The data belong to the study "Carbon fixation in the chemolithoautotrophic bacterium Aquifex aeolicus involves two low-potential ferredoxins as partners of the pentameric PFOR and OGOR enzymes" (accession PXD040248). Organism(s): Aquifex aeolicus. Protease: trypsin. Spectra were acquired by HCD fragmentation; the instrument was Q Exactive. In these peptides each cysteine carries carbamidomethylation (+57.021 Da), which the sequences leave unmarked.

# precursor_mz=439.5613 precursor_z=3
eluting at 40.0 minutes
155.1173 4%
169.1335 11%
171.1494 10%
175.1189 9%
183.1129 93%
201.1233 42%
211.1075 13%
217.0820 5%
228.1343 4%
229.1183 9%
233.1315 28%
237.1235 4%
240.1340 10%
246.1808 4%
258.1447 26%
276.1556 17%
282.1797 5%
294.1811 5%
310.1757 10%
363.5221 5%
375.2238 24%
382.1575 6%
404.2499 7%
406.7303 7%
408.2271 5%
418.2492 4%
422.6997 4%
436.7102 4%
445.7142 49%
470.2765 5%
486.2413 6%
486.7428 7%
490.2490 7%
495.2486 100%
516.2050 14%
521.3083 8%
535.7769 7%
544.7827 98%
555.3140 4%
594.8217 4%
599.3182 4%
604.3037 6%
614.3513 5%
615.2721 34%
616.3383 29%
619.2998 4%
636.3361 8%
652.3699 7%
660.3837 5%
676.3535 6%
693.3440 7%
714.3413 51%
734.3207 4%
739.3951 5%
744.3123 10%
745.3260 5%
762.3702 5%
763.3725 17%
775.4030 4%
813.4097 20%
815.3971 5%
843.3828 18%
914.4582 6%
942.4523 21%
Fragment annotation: {"495.2486": "y8++", "544.7827": "y9++", "445.7142": "y7++", "201.1233": "a2", "258.1447": "y2-H2O", "375.2238": "y3", "942.4523": "b8", "276.1556": "y2", "516.2050": "int. RDED", "211.1075": "b2-H2O", "310.1757": "b3-H2O", "229.1183": "b2", "490.2490": "y4", "535.7769": "y9-H2O++", "486.7428": "y8-H2O++ 13C", "914.4582": "a8", "486.2413": "y8-H2O++", "363.5221": "y9+++", "734.3207": "y6", "436.7102": "y7-H2O++"}
Plausible peptides:
* EVVVRDEDVEK, probability 99%
Precursor mass error: +0.1 ppm | Protein's organism: Aquifex aeolicus | Measured neutral mass: 1315.662 Da | Peptide ends: one end was not made by the enzyme | Order taken from the database: E1-V2, D6-E7, E10-K11